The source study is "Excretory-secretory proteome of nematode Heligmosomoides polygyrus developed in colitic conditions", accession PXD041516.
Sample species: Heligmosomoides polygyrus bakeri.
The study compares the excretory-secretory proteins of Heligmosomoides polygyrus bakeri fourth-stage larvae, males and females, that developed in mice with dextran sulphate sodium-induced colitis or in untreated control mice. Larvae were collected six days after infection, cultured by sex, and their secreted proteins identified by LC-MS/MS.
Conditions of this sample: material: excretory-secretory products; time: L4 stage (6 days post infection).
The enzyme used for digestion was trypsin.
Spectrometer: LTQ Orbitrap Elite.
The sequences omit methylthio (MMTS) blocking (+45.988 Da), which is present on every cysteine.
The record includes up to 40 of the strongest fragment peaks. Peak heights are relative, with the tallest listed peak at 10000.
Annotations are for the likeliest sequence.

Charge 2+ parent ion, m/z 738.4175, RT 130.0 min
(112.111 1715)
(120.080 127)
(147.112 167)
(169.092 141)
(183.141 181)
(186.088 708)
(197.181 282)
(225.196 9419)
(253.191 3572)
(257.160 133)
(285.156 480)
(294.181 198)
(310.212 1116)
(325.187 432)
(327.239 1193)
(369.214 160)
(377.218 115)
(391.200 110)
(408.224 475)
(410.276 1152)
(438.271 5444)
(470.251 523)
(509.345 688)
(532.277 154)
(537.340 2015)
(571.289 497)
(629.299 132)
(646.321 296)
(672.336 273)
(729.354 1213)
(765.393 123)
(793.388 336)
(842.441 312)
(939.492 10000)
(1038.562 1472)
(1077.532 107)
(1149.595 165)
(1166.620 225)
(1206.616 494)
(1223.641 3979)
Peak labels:
ion	m/z
y1	147.11
y2	294.18
y3	408.22
y4	571.29
y5	672.34
y6	729.35
y7	842.44
y8	939.49
y8²⁺	470.25
y9	1038.56
y10	1166.62
y11	1223.64
b2	253.19
b3	310.21
b4	438.27
b5	537.34
y3-NH3	391.20
y10-NH3	1149.60
y11-NH3	1206.62
a1	112.11
a2	225.20
a4	410.28
a5	509.35
int(GQ)	186.09
int(GQV)	285.16
int(QVP)	325.19
int(PIGT)	369.21
int(PIGTY)	532.28
int(PIGTYN)	646.32
imm(F)	120.08
Hits:
1. (+26)-LIGQVPIGTYNFK: 0.85
2. none of these: 0.15
Modifications: an acetaldehyde adduct on the N-terminus
Monoisotopic mass: 1474.8184 Da
Mass error: +1.4 ppm
Intensity explained: 95%
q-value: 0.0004
Protein: SCP domain-containing protein (HPBE_LOCUS4593, A0A183FE39)
Residues: 310-322
Organism: Heligmosomoides polygyrus